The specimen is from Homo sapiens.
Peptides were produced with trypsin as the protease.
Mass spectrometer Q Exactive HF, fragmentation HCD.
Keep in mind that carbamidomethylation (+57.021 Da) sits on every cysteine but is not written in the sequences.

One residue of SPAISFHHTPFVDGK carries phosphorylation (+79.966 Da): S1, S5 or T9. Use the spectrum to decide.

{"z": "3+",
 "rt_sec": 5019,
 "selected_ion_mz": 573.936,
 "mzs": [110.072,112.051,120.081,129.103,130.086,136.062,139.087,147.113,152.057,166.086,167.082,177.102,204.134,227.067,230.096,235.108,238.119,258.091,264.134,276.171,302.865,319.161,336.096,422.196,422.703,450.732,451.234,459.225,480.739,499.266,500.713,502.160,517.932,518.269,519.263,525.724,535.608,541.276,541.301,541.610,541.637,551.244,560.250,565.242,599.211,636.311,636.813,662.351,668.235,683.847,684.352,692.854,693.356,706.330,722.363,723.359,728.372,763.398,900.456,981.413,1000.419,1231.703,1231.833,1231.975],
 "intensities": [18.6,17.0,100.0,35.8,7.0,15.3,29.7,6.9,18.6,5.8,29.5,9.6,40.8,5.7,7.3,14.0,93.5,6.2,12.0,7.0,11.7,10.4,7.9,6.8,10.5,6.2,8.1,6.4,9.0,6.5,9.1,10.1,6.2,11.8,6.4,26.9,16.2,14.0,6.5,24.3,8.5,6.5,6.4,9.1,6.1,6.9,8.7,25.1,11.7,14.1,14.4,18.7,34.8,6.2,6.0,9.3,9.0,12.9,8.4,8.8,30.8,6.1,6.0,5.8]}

The site is S1, and the peptide is written S[+79.9663]PAISFHHTPFVDGK. The ion evidence from b3 at 336.096, y12²⁺ at 692.854 and y13²⁺ at 728.372 matches a modified S1 and not a modification on S5. ion(s): y12²⁺ at 692.854, y13²⁺ at 728.372 and y7 at 763.398 | fits: S1 | does not fit: T9.

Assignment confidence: 99%
Peak identities: [(147.113, "y1"), (204.134, "y2"), (319.161, "y3"), (662.351, "y6"), (763.398, "y7"), (900.456, "y8"), (450.732, "y8²⁺"), (519.263, "y9²⁺"), (636.311, "y11²⁺"), (692.854, "y12²⁺"), (728.372, "y13²⁺"), (518.269, "y14³⁺"), (336.096, "b3"), (129.103, "y1-H2O"), (130.086, "y1-NH3"), (683.847, "y12-H2O²⁺"), (167.082, "b2-H3PO4"), (238.119, "b3-H3PO4"), (722.363, "b7-H3PO4"), (480.739, "b9-H3PO4²⁺"), (541.276, "precursor-H3PO4³⁺"), (235.108, "int. SF"), (422.196, "int. FHH"), (459.225, "int. PFVD"), (110.072, "immonium H"), (120.081, "immonium F"), (541.610, "precursor-H3PO4³⁺+i"), (636.813, "y11²⁺+i"), (684.352, "y12-H2O²⁺+i")]